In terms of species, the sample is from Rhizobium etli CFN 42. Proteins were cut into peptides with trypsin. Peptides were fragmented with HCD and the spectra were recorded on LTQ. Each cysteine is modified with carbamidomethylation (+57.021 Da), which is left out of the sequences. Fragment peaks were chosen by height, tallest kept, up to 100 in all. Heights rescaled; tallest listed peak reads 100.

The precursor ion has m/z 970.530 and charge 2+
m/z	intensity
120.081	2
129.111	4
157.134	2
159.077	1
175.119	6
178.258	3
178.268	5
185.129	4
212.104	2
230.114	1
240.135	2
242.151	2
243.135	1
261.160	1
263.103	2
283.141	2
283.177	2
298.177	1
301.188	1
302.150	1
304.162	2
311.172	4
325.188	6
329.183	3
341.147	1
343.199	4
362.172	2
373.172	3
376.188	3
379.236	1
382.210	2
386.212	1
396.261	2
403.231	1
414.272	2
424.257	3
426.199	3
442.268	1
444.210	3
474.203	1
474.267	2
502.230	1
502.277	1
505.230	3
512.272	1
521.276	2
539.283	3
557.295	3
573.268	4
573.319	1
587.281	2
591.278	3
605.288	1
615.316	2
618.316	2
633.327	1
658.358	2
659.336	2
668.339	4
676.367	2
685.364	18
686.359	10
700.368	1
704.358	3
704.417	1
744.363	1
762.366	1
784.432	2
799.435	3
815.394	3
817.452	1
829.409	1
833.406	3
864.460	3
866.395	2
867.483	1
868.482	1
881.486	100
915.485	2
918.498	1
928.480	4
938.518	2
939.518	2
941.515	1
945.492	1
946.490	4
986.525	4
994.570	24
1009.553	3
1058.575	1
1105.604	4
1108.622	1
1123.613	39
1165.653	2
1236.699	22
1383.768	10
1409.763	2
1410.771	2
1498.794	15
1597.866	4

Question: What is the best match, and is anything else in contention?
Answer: IAGTVDFIEIPVPNAVER
Conf.: 0.99

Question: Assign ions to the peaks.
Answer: 881.486 -> y8 | 1123.613 -> y10 | 994.570 -> y9 | 1236.699 -> y11 | 685.364 -> y6 | 1498.794 -> y13 | 686.359 -> b7-H2O | 1383.768 -> y12 | 175.119 -> y1 | 325.188 -> b4-H2O | 1105.604 -> y10-H2O | 311.172 -> VPN internal | 668.339 -> y6-NH3 | 946.490 -> b9 | 343.199 -> b4 | 1597.866 -> y14 | 928.480 -> b9-H2O | 185.129 -> b2 | 329.183 -> AGTV internal | 864.460 -> y8-NH3 | 376.188 -> DFI internal | 704.358 -> b7 | 424.257 -> b5-H2O | 539.283 -> b6-H2O | 799.435 -> y14 2+ | 505.230 -> DFIE internal | 557.295 -> b6 | 373.172 -> GTVD internal | 212.104 -> PN internal | 784.432 -> y7 | 242.151 -> b3 | 304.162 -> y2 | 362.172 -> VDF internal | 414.272 -> a5 | 263.103 -> DF internal | 474.267 -> y4 | 676.367 -> a7 | 382.210 -> VPNA internal | 157.134 -> a2 | 120.081 -> immonium F | 283.141 -> PNA internal | 230.114 -> AGT internal | 817.452 -> b8 | 261.160 -> FI internal | 442.268 -> b5 | 918.498 -> a9 | 403.231 -> y3 | 159.077 -> GT internal | 243.135 -> IE internal

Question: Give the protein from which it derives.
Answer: Probable 3-oxoacyl-(Acyl-carrier-protein) synthase II protein (RHE_CH02475, Q2K7D4), residues 59 to 76.